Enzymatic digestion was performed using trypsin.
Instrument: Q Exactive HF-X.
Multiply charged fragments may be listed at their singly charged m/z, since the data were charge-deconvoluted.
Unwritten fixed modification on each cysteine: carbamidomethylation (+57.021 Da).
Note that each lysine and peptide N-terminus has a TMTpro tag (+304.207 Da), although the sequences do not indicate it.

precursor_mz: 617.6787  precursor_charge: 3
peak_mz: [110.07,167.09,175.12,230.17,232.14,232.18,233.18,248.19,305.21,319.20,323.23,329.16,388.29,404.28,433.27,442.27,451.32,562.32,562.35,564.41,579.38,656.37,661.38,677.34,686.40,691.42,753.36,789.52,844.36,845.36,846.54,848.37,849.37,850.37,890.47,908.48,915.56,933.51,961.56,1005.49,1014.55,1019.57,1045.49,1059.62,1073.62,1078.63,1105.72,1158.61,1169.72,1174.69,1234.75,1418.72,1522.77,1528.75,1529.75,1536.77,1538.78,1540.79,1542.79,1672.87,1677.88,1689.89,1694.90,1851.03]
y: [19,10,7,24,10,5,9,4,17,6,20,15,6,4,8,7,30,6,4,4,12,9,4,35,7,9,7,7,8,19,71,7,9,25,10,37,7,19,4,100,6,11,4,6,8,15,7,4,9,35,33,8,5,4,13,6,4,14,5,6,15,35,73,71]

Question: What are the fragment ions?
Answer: y1 at 451.32 | y2 at 579.38 | y4 at 789.52 | y5 at 846.54 | y6 at 961.56 | y8 at 1174.69 | b1 at 433.27 | b2 at 562.32 | b3 at 677.34 | b5 at 890.47 | b6 at 1005.49 | y2-NH3 at 562.35 | b7-NH3 at 1045.49 | parent at 1851.03 | internal DGR at 329.16 | cleaved tag at 305.21

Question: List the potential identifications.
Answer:
1) QEDGRN[Deamidated]GPLQK (0.99)

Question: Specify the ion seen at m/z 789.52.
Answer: Ion y4 is the peak at m/z 789.52: the last 4 residues (PLQK), charge 1+.